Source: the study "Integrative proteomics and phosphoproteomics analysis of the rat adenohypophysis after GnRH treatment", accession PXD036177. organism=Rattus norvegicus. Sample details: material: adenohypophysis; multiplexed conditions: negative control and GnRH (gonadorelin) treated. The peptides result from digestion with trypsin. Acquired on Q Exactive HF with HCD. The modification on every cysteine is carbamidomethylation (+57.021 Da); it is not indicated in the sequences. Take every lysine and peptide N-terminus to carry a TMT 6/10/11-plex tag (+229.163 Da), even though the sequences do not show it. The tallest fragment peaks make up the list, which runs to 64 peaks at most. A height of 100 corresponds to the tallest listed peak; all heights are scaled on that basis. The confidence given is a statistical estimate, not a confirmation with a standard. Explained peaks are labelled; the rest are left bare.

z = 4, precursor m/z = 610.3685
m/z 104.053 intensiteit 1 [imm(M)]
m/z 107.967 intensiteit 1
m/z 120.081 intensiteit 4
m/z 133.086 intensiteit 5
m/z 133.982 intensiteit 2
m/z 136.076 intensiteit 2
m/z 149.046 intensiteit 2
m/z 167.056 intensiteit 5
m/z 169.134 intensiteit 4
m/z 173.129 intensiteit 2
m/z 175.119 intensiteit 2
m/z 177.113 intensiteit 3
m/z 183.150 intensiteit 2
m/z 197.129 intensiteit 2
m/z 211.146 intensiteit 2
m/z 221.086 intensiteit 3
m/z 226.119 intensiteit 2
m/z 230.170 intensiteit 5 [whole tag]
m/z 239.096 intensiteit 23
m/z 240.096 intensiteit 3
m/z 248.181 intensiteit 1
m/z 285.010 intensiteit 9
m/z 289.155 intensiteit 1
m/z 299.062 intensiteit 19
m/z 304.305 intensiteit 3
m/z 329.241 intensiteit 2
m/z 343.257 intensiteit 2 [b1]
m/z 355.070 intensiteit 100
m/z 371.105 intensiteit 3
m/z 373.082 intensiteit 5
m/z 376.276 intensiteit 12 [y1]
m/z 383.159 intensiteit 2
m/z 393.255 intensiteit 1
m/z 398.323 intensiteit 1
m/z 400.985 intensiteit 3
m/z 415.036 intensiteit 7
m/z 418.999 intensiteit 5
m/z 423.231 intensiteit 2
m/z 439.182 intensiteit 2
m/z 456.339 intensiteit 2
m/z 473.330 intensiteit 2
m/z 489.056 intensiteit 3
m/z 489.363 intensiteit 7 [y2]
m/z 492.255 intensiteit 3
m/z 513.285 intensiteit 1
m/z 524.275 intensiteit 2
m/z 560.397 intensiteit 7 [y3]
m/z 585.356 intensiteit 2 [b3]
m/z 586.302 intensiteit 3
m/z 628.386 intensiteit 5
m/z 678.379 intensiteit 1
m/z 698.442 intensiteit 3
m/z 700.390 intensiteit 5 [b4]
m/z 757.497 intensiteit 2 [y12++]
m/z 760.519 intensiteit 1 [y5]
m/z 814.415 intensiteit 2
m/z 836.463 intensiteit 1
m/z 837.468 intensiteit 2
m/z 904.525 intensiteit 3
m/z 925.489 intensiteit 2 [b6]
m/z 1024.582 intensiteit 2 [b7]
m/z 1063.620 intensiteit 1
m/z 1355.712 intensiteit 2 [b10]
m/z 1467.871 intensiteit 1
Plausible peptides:
1) INQDPQVM[+15.9949]LAPLISIALK [90%]
Modifications: oxidation on M8; Calculated monoisotopic mass: 2437.4384 Da; Precursor mass error: +2.7 ppm; Backbone bonds with an ion: 10 of 17; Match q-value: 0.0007; Organism: Rattus norvegicus